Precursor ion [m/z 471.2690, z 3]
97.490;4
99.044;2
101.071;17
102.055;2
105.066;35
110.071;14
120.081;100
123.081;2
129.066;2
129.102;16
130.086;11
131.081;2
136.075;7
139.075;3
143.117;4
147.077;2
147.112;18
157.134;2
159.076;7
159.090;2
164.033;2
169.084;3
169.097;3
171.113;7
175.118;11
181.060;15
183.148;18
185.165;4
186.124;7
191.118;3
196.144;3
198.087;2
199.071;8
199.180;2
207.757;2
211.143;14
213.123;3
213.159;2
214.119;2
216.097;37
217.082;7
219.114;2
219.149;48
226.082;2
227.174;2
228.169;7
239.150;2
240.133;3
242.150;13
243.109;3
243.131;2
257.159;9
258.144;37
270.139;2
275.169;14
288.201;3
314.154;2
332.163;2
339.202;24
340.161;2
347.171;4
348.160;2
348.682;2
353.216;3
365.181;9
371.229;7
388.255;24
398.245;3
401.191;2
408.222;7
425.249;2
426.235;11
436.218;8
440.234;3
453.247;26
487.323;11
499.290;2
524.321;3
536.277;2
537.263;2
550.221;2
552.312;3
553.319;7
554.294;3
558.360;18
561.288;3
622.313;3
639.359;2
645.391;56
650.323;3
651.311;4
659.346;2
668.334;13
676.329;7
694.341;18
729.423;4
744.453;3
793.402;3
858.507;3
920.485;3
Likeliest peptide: SQPLQNVSAVLQK (99%)
Calculated monoisotopic mass: 1410.7831 Da; Precursor mass error: +1.5 ppm; Share of listed intensity explained: 44%; Cleavages seen: 10 of 12; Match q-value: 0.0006; Species: Mus musculus; Precursor neutral mass: 1410.785 Da
Identified fragments: imm Q (101.07) | y1-H2O (129.10) | y1-NH3 (130.09) | y1 (147.11) | b2-H2O (198.09) | b2-NH3 (199.07) | b2 (216.10) | y2-H2O (257.16) | y2-NH3 (258.14) | y2 (275.17) | int QPL (339.20) | y3-NH3 (371.23) | y3 (388.26) | b4-H2O (408.22) | b4 (426.24) | int PLQN (453.25) | y4 (487.32) | b5-H2O (536.28) | b5-NH3 (537.26) | int PLQNV (552.31) | b5 (554.29) | y5 (558.36) | y6 (645.39) | b6-H2O (650.32) | b6-NH3 (651.31) | b6 (668.33) | y7 (744.45) | y8 (858.51)

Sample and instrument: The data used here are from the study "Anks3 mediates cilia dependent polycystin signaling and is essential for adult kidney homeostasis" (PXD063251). Sample source (organism): Mus musculus. Recorded for this sample: strain: Pkd1 flox/flox; Pax8rtTA; TetOCre; material: primary kidney cell culture; extract: anti-Anks3 immunoprecipitate, 75 kDa gel band. enzyme=trypsin. Source instrument: Q Exactive Plus.